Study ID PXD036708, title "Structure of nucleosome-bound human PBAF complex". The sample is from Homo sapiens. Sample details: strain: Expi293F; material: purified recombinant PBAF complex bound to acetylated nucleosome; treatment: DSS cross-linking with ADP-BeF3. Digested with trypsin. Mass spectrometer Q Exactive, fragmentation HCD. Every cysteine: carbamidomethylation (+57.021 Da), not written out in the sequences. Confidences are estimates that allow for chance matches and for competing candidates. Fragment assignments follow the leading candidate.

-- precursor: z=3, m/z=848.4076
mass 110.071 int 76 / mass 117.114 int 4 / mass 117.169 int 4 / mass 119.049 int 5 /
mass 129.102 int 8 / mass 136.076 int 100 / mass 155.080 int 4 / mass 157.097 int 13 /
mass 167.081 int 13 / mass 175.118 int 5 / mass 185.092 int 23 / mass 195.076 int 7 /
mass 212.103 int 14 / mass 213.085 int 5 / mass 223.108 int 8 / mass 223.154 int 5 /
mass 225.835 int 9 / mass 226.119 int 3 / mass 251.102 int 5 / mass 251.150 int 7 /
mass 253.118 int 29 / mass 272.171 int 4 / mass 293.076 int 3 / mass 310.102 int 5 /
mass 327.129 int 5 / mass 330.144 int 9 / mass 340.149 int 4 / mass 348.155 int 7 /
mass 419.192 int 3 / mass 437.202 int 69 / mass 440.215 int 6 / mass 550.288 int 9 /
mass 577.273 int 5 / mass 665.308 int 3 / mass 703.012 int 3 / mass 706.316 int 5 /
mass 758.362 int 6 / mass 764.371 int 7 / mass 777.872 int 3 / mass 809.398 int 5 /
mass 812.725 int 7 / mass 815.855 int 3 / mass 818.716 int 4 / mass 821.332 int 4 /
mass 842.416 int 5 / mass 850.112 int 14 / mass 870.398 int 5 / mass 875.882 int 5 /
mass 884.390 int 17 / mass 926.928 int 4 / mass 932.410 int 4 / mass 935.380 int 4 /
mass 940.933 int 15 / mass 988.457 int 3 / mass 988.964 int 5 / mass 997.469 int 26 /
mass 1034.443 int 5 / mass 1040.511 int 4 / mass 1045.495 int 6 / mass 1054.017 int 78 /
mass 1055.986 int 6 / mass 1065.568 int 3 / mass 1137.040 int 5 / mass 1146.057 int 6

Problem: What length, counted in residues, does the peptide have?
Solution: The peptide has 22 residues.

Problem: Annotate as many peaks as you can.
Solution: 136.076 is immonium Y, 1054.017 is b18(2+), 110.071 is immonium H, 437.202 is y4, 253.118 is y2, 997.469 is b17(2+), 185.092 is internal PS, 884.390 is b15(2+), 940.933 is b16(2+), 212.103 is b2, 157.097 is internal PS-CO, 167.081 is internal PS-H2O, 330.144 is internal PSY-H2O, 550.288 is y5, 223.108 is internal SY-CO, 251.150 is internal LH, 195.076 is b2-NH3, 348.155 is internal PSY, 1045.495 is b18-NH3(2+), 1146.057 is b20(2+), 440.215 is b4, 327.129 is b3, 251.102 is internal SY, 1137.040 is b20-H2O(2+), 577.273 is b5, 706.316 is b6, 223.154 is internal LH-CO, 213.085 is internal PD, 875.882 is b15-NH3(2+), 842.416 is precursor-H2O(3+), 310.102 is b3-NH3, 988.964 is b17-NH3(2+), 1034.443 is b9, 340.149 is y3, 821.332 is b7, 935.380 is b8, 932.410 is b16-NH3(2+), 419.192 is y4-H2O, 988.457 is b17-H2O(2+), 815.855 is b14(2+)

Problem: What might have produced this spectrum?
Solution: NPDLHEDNVTEQTHHIIIPSYA, 0.99

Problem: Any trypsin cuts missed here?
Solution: Missed cleavages: none.